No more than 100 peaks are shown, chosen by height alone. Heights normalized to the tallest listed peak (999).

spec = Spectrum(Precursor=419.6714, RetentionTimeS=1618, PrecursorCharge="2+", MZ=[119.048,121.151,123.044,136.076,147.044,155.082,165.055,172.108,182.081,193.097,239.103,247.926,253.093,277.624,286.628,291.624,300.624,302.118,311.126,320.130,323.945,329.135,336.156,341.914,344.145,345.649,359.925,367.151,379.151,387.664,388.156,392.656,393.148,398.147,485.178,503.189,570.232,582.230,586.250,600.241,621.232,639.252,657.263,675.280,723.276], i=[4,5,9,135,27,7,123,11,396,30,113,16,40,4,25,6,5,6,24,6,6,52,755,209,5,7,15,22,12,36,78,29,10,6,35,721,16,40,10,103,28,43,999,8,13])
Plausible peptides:
1) DHYSPGY [90%]
Modifications: none
Theoretical neutral mass: 837.3293 Da
Share of listed intensity explained: 82%
Bonds covered: 4 of 6
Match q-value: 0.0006
Measured neutral mass: 837.328 Da
Peptide ends: one end was not made by the enzyme
Matched peaks: 136.076 immonium Y, 155.082 internal PG, 182.081 y1, 239.103 y2, 253.093 b2, 300.624 b5^2+, 320.130 b6-H2O^2+, 329.135 b6^2+, 336.156 y3, 398.147 b3-H2O, 485.178 b4-H2O, 503.189 b4, 582.230 b5-H2O, 586.250 y5, 600.241 b5, 639.252 b6-H2O, 657.263 b6

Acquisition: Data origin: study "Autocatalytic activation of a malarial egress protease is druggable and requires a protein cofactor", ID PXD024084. The sample under study is from Plasmodium falciparum 3D7. Sample conditions: material: schizonts (in human erythrocytes); extract: anti-HA immunoprecipitate, SDS-PAGE gel band; fraction: gel band A. The peptides come from proteins digested with trypsin. MS instrument: Orbitrap Fusion Lumos | fragmentation: CID.